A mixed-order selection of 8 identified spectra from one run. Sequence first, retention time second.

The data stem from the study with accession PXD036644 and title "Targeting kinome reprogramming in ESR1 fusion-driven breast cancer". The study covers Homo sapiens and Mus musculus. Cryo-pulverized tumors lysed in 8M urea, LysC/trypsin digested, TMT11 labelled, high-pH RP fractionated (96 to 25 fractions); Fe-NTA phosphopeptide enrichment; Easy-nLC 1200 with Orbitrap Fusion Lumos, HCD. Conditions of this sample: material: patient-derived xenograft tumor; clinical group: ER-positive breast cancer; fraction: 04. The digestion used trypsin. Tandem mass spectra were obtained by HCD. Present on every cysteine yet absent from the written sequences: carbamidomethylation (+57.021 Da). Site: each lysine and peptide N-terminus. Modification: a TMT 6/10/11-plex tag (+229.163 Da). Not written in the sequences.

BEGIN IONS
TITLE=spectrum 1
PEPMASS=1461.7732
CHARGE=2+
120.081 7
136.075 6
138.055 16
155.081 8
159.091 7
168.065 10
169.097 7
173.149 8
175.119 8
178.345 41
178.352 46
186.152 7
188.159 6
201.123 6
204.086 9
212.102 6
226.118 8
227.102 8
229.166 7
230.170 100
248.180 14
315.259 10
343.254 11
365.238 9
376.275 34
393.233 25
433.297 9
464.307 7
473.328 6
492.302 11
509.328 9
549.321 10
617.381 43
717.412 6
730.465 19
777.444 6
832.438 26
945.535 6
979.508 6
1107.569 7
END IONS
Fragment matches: 376.275 [y1 +K] | 433.297 [y2 +G] | 617.381 [y4 +PS] | 730.465 [y5 +L] | 393.233 [b1 +Y] | 492.302 [b2 +V] | 549.321 [b3 +G] | 717.412 [b5 +PA] | 832.438 [b6 +D] | 979.508 [b7 +F] | 1107.569 [b8 +Q] | 365.238 [a1] | 464.307 [a2] | 226.118 [int GPA] | 120.081 [imm. F] | 136.075 [imm. Y] | 159.091 [imm. W] | 230.170 [intact tag]
Best hit: YVGPADFQEGTWVGVELDLPSGK
Conf.: 90%
Retention time: 99.4 min

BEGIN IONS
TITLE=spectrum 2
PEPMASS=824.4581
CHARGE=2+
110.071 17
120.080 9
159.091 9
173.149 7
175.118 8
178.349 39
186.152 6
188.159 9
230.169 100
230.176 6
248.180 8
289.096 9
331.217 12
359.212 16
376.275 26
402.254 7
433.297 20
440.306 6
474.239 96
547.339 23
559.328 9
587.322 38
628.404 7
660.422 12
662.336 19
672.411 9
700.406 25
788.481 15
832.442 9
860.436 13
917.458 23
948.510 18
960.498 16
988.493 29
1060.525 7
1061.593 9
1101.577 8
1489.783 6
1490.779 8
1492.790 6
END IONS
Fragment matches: 376.275 [y1 +K] | 433.297 [y2 +G] | 547.339 [y3 +N] | 660.422 [y4 +I] | 788.481 [y6 +GA] | 948.510 [y7 +C] | 1061.593 [y8 +L] | 359.212 [b1 +E] | 474.239 [b2 +D] | 587.322 [b3 +L] | 700.406 [b4 +L] | 860.436 [b5 +C] | 917.458 [b6 +G] | 988.493 [b7 +A] | 1101.577 [b8 +I] | 331.217 [a1] | 559.328 [a3] | 672.411 [a4] | 832.442 [a5] | 960.498 [a7] | 289.096 [int CGA] | 230.169 [intact tag]
Best hit: EDLLCGAINGK
Conf.: 99%
Retention time: 68.2 min

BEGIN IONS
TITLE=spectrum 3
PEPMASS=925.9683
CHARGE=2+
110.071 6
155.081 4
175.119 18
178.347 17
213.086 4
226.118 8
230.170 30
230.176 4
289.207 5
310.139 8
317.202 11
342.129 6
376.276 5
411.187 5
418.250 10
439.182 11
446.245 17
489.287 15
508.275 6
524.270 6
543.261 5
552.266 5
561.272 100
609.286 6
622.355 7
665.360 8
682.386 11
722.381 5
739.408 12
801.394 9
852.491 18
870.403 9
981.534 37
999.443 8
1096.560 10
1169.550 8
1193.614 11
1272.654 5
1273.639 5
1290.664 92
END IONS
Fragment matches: 175.119 [y1 +R] | 682.386 [y6] | 739.408 [y7 +G] | 852.491 [y8 +L] | 981.534 [y9 +E] | 1096.560 [y10 +D] | 1193.614 [y11 +P] | 1290.664 [y12 +P] | 317.202 [b1 +S] | 446.245 [b2 +E] | 561.272 [b3 +D] | 870.403 [b6 +PPD] | 999.443 [b7 +E] | 1169.550 [b9 +LG] | 665.360 [y6-NH3] | 722.381 [y7-NH3] | 1272.654 [y12-H2O] | 1273.639 [y12-NH3] | 543.261 [b3-H2O] | 289.207 [a1] | 418.250 [a2] | 155.081 [int GP] | 213.086 [int DP] | 310.139 [int DPP] | 342.129 [int EDP] | 439.182 [int EDPP] | 508.275 [int PPLAE] | 552.266 [int PPDEL] | 609.286 [int PPDELG] | 230.170 [intact tag]
Best hit: SEDPPDELGPPLAER
Conf.: 99%
Retention time: 55.3 min

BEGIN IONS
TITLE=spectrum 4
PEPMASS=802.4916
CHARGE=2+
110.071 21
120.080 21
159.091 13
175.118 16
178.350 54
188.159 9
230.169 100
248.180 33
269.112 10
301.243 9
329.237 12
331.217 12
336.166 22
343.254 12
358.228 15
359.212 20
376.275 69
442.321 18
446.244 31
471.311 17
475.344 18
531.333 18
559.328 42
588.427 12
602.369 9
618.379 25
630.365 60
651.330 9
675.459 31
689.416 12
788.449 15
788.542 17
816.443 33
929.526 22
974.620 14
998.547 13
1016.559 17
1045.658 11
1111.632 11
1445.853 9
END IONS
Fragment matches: 376.275 [y1 +K] | 475.344 [y2 +V] | 588.427 [y3 +L] | 675.459 [y4 +S] | 788.542 [y5 +L] | 974.620 [y6 +W] | 1045.658 [y7 +A] | 359.212 [b1 +E] | 446.244 [b2 +S] | 559.328 [b3 +L] | 630.365 [b4 +A] | 816.443 [b5 +W] | 929.526 [b6 +L] | 1016.559 [b7 +S] | 998.547 [b7-H2O] | 1111.632 [b8-H2O] | 331.217 [a1] | 531.333 [a3] | 602.369 [a4] | 788.449 [a5] | 159.091 [imm. W] | 230.169 [intact tag]
Best hit: ESLAWLSLVK
Conf.: 99%
Retention time: 98.7 min

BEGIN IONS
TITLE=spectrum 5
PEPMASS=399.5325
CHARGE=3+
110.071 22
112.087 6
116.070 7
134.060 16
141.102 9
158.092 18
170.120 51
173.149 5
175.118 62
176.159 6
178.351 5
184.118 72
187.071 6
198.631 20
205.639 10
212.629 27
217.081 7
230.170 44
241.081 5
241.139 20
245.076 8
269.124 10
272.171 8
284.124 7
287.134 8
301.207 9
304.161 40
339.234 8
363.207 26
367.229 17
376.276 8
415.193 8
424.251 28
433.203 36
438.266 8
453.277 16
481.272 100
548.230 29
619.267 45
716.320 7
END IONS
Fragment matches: 175.118 [y1 +R] | 304.161 [y2 +E] | 433.203 [y3 +E] | 548.230 [y4 +D] | 619.267 [y5 +A] | 716.320 [y6 +P] | 367.229 [b1 +H] | 184.118 [b1 2+] | 424.251 [b2 +G] | 212.629 [b2 2+] | 481.272 [b3 +G] | 241.139 [b3 2+] | 158.092 [y1-NH3] | 287.134 [y2-NH3] | 415.193 [y3-H2O] | 339.234 [a1] | 453.277 [a3] | 187.071 [int AD] | 217.081 [int DE-CO] | 245.076 [int DE] | 284.124 [int PAD] | 110.071 [imm. H] | 112.087 [imm. R-NH3] | 230.170 [intact tag]
Best hit: HGGPADEER
Conf.: 99%
Retention time: 18.6 min

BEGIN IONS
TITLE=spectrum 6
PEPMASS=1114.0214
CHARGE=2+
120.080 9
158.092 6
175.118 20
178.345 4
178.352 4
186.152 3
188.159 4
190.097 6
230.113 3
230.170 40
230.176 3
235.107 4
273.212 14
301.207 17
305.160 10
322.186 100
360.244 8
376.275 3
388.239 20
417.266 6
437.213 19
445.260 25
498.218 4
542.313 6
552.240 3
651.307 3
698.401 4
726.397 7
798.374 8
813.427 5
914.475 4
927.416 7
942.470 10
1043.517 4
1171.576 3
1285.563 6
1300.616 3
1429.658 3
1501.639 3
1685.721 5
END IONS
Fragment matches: 175.118 [y1 +R] | 322.186 [y2 +F] | 437.213 [y3 +D] | 552.240 [y4 +D] | 651.307 [y5 +V] | 798.374 [y6 +F] | 927.416 [y7 +E] | 1285.563 [y10 +TQE] | 1501.639 [y12 +SE] | 1685.721 [y14 +PS] | 301.207 [b1 +A] | 388.239 [b2 +S] | 445.260 [b3 +G] | 542.313 [b4 +P] | 726.397 [b6 +PS] | 813.427 [b7 +S] | 942.470 [b8 +E] | 1043.517 [b9 +T] | 1171.576 [b10 +Q] | 1300.616 [b11 +E] | 1429.658 [b12 +E] | 158.092 [y1-NH3] | 305.160 [y2-NH3] | 273.212 [a1] | 360.244 [a2] | 417.266 [a3] | 698.401 [a6] | 914.475 [a8] | 230.113 [int TQ] | 498.218 [int PPSSE] | 120.080 [imm. F] | 230.170 [intact tag]
Best hit: ASGPPSSETQEEFVDDFR
Conf.: 99%
Retention time: 62.7 min

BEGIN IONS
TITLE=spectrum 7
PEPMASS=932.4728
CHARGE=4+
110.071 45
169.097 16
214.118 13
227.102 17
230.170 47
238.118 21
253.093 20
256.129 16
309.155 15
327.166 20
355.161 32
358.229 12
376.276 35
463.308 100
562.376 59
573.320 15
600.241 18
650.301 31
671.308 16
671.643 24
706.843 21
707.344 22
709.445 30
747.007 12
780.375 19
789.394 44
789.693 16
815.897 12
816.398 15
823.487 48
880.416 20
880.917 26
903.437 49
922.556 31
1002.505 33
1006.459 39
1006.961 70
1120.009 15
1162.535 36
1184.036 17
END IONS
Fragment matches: 376.276 [y1 +K] | 463.308 [y2 +S] | 562.376 [y3 +V] | 709.445 [y4 +F] | 823.487 [y5 +N] | 922.556 [y6 +V] | 358.229 [b1 +Q] | 573.320 [b4 +GSA] | 789.394 [b6 +TD] | 903.437 [b7 +N] | 1002.505 [b8 +V] | 1162.535 [b9 +C] | 650.301 [b10 2+ +H] | 706.843 [b11 2+ +L] | 780.375 [b12 2+ +F] | 815.897 [b13 2+ +A] | 880.416 [b14 2+ +E] | 1006.459 [b16 2+ +HD] | 671.308 [b16 3+] | 169.097 [int PA] | 214.118 [int NV] | 227.102 [int PE] | 238.118 [int PAS-H2O] | 253.093 [int HD] | 256.129 [int PAS] | 327.166 [int PASA] | 355.161 [int PEQ] | 110.071 [imm. H] | 230.170 [intact tag] | 671.643 [b16 3+ 13C] | 707.344 [b11 2+ 13C] | 816.398 [b13 2+ 13C] | 880.917 [b14 2+ 13C] | 1006.961 [b16 2+ 13C]
Best hit: QGSATDNVCHLFAEHDPEQPASAIVNFVSK
Conf.: 90%
Retention time: 86.5 min

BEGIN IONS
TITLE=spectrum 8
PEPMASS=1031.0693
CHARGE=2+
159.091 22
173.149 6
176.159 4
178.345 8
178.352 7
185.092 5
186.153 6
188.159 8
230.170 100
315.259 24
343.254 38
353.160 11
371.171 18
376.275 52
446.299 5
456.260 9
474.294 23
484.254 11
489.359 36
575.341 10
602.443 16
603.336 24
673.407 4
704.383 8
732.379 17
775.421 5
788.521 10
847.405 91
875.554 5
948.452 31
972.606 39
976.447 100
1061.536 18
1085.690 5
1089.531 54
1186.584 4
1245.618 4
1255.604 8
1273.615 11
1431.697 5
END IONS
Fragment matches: 376.275 [y1 +K] | 489.359 [y2 +I] | 602.443 [y3 +I] | 788.521 [y4 +W] | 875.554 [y5 +S] | 972.606 [y6 +P] | 1085.690 [y7 +L] | 343.254 [b1 +L] | 474.294 [b2 +M] | 603.336 [b3 +E] | 732.379 [b4 +E] | 847.405 [b5 +D] | 976.447 [b6 +E] | 1089.531 [b7 +L] | 1186.584 [b8 +P] | 1273.615 [b9 +S] | 1255.604 [b9-H2O] | 315.259 [a1] | 446.299 [a2] | 575.341 [a3] | 704.383 [a4] | 948.452 [a6] | 1061.536 [a7] | 1245.618 [a9] | 185.092 [int PS] | 353.160 [int PSW-H2O] | 371.171 [int PSW] | 484.254 [int LPSW] | 159.091 [imm. W] | 230.170 [intact tag]
Best hit: LMEEDELPSWIIK
Conf.: 99%
Retention time: 99.0 min